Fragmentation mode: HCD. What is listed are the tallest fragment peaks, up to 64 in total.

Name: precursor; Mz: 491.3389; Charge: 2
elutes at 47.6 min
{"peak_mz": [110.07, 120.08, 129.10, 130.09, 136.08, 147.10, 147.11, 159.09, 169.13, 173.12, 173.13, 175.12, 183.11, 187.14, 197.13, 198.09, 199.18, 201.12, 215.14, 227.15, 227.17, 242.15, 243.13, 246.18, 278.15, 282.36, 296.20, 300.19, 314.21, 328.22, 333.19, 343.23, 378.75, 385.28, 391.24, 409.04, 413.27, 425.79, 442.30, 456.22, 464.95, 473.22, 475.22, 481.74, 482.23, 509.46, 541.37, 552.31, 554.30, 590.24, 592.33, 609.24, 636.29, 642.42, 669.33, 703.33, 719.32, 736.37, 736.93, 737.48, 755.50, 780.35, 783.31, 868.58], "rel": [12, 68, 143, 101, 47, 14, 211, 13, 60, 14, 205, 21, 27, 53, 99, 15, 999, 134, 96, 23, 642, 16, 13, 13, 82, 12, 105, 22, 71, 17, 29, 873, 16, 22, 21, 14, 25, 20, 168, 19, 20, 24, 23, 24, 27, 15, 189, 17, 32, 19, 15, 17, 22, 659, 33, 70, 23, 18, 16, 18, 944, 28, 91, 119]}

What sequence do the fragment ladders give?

Precursor record: m/z 491.3389 | charge 2+ | neutral mass 980.663 Da.

y series (read from the C-terminus; start 19.018, water plus a proton):
y1 147.11: +128.09 = K
y2 246.18: +99.07 = V
y3 343.23: +97.05 = P
y4 442.30: +99.07 = V
y5 541.37: +99.07 = V
y6 642.42: +101.05 = T
y7 755.50: +113.08 = L/I
y8 868.58: +113.08 = L/I
Difference between MH+ and the last y ion: 113.09 = L/I

LLITVVPVK, calculated mass 980.663 Da, is the peptide that was matched. Telling L from I takes more than these masses.

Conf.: 0.99
Matched peaks:
147.11	y_1
246.18	y_2
343.23	y_3
442.30	y_4
541.37	y_5
642.42	y_6
755.50	y_7
868.58	y_8
227.17	b_2
129.10	y_1-18
130.09	y_1-17
425.79	y_8-18^2+
199.18	a_2
169.13	internal VP-28
173.13	internal TV-28
183.11	internal TV-18
187.14	internal IT-28
197.13	internal VP
201.12	internal TV
215.14	internal IT
296.20	internal VVP
300.19	internal TVV
314.21	internal ITV
328.22	internal LIT